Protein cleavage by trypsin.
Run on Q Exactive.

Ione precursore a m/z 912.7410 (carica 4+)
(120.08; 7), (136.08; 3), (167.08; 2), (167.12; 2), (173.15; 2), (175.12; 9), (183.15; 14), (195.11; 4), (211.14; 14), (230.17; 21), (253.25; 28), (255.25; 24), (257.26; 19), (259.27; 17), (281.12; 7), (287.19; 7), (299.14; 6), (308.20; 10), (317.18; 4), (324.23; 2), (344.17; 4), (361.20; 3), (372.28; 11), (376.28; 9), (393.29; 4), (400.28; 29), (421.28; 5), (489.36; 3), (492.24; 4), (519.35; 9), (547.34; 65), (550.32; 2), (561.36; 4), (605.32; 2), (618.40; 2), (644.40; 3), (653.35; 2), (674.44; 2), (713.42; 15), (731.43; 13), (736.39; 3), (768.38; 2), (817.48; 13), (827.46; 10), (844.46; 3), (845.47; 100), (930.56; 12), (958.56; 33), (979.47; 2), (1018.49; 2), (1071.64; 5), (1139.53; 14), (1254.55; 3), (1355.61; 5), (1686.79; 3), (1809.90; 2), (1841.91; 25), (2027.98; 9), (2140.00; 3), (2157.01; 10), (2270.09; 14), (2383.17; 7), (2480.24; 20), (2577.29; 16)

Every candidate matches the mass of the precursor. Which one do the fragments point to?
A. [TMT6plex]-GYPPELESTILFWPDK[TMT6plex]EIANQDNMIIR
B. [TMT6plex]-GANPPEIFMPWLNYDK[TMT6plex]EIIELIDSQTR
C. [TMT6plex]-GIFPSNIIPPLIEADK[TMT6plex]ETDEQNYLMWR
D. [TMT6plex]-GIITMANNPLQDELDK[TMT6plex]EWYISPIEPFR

C

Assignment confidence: 0.99
Ion assignments: Imm-F 120.08; Imm-Y 136.08; internal PP-CO 167.12; y1 175.12; internal IP-CO 183.15; internal PP 195.11; internal IP 211.14; tag ion 230.17; internal PSN-H2O 281.12; b1 287.19; internal PSN 299.14; internal IPP 308.20; internal IIP 324.23; y2-NH3 344.17; y2 361.20; a2 372.28; b2 400.28; internal IIPP 421.28; y3 492.24; a3 519.35; b3 547.34; internal PPLIE 550.32; y4 605.32; b4 644.40; b5-H2O 713.42; b5 731.43; y5 768.38; a6 817.48; b6-H2O 827.46; b6 845.47; a7 930.56; b7 958.56; b8 1071.64; y8 1139.53; y9 1254.55; y10 1355.61; y12 1841.91; y14 2027.98; y15-NH3 2140.00; y15 2157.01; y16 2270.09; y17 2383.17; y18 2480.24; y19 2577.29